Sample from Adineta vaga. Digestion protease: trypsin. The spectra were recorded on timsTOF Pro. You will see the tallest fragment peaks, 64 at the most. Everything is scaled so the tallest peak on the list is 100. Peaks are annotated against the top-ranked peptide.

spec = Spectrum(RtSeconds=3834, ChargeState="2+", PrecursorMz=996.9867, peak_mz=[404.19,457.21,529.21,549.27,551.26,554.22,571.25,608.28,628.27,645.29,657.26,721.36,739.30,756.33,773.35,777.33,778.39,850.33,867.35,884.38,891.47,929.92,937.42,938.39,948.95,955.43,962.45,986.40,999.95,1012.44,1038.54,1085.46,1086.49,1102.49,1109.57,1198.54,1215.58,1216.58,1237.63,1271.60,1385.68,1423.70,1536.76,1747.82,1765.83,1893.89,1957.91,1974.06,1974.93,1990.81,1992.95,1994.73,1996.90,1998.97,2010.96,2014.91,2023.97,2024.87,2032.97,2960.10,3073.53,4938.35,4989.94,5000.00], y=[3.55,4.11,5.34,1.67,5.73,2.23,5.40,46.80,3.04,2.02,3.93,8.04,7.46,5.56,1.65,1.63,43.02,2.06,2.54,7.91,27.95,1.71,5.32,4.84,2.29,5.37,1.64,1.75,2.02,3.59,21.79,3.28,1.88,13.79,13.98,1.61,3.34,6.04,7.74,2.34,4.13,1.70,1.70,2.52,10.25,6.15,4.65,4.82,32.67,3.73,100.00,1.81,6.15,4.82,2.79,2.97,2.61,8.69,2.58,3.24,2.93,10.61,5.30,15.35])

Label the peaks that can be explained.
* 404.19 = y3
* 457.21 = b4
* 551.26 = y4
* 554.22 = b5-17
* 571.25 = b5
* 608.28 = y5
* 628.27 = b6
* 721.36 = y6
* 739.30 = b7-17
* 756.33 = b7
* 778.39 = y7
* 867.35 = b8-17
* 884.38 = b8
* 891.47 = y8
* 937.42 = b9-18
* 938.39 = b9-17
* 955.43 = b9
* 1038.54 = y9
* 1085.46 = b10-17
* 1102.49 = b10
* 1109.57 = y10
* 1198.54 = b11-17
* 1215.58 = b11
* 1237.63 = y11
* 1385.68 = b13
* 1536.76 = y14
* 1747.82 = y16-18
* 1765.83 = y16
* 1893.89 = y17
* 1992.95 = precursor

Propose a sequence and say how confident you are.
1. VQNDNGQQAFLGIGFNDR [almost certain]

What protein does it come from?
NECAP PHear domain-containing protein (EDS130_LOCUS9940, A0A813ZUP0, Adineta ricciae), residues 99 to 116; number of other genes with the same peptide: 7.

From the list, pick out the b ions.
b4, b5, b6, b7, b8, b9, b10, b11 and b13.